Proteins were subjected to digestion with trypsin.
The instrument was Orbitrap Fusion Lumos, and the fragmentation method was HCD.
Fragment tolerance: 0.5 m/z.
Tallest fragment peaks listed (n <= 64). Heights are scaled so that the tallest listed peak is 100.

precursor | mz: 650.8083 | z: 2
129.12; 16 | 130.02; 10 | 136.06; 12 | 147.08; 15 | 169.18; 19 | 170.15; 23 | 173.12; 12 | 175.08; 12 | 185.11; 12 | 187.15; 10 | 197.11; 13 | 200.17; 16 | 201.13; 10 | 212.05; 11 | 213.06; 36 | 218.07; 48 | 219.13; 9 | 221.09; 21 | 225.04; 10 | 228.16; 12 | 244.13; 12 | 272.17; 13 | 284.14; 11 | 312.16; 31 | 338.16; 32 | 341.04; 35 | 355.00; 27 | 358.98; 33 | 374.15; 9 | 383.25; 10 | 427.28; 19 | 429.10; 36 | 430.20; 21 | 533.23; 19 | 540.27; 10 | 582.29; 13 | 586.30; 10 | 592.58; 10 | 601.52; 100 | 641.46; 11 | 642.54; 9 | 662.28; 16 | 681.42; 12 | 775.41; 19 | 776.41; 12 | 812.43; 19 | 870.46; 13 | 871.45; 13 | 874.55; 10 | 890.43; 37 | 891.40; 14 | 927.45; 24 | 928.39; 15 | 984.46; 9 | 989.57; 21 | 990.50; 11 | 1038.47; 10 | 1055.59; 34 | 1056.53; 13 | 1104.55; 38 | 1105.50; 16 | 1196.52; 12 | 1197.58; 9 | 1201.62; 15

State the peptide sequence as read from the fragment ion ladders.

Precursor m/z 650.8083, charge 2+, neutral mass 1299.602 Da.

y ions read from the C-terminal end; the starting point is water plus a proton (19.018):
y1 147.08: +128.06 = K/Q
y2 218.07: +70.99 = A
y4 430.20: +212.13 = a mass that would fit D + P, or L/I + V
y5 533.23: +103.03 = C
y6 662.28: +129.05 = E
y7 775.41: +113.13 = L/I
y8 890.43: +115.02 = D
y9 989.57: +99.14 = V
y10 1104.55: +114.98 = D
y11 1201.62: +97.07 = P
From: last y ion; to: whole peptide (MH+); difference: 98.99 = V

b series, reading in from the N-terminus, initial value a proton (1.007):
b2 197.11: +196.10 = a mass that would fit P + V
b3 312.16: +115.05 = D

Partial sequence: VPDVDLEC{212.13}A(K/Q). Leu and Ile weigh the same, so both are written L.

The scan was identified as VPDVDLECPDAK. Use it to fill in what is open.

PD weighs 212.080, for the gap of 212.13.
The peptide's calculated mass is 1299.602 Da.

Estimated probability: 0.99
Labelled peaks: 147.08 [y1+] | 218.07 [y2+] | 430.20 [y4+] | 533.23 [y5+] | 662.28 [y6+] | 775.41 [y7+] | 890.43 [y8+] | 989.57 [y9+] | 1104.55 [y10+] | 1201.62 [y11+] | 601.52 [y11++] | 197.11 [b2+] | 312.16 [b3+] | 129.12 [y1-H2O+] | 200.17 [y2-H2O+] | 169.18 [a2+] | 284.14 [a3+] | 383.25 [a4+] | 776.41 [y7+ isotope] | 891.40 [y8+ isotope] | 990.50 [y9+ isotope] | 1105.50 [y10+ isotope]